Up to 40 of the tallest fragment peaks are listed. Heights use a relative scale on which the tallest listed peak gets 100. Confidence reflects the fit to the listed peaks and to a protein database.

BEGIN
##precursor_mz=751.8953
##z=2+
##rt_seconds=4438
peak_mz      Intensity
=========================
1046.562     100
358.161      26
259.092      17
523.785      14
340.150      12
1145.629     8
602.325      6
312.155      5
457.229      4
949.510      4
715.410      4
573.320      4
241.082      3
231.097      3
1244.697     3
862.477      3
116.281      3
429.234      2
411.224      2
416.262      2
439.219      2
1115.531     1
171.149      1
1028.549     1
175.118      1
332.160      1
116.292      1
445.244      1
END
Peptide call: EEVVPSFLGEAVAR (high, 99%)
Formula: C67H107N17O22; Calculated monoisotopic mass: 1501.7777 Da; Precursor error: -1.1 ppm; Matched intensity: 94%; Observed mass: 1501.776 Da; Order taken from the database: G9-E10, A11-A13
Peak identities: y1 175.118 | y4 416.262 | y6 602.325 | y7 715.410 | y8 862.477 | y9 949.510 | y10 1046.562 | y10++ 523.785 | y11 1145.629 | y11++ 573.320 | y12 1244.697 | b2 259.092 | b3 358.161 | b4 457.229 | y10-H2O 1028.549 | b2-H2O 241.082 | b3-H2O 340.150 | b4-H2O 439.219 | a2 231.097 | a4 429.234 | internal PSF 332.160 | internal PSFL 445.244

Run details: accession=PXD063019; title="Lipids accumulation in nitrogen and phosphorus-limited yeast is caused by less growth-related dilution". The study's record names Yarrowia lipolytica and Rhodotorula toruloides. The sample: strain: IFO0880; material: cells; method: label-free data-dependent acquisition, Orbitrap Fusion Lumos. Protease: trypsin. Method used for fragmentation: HCD.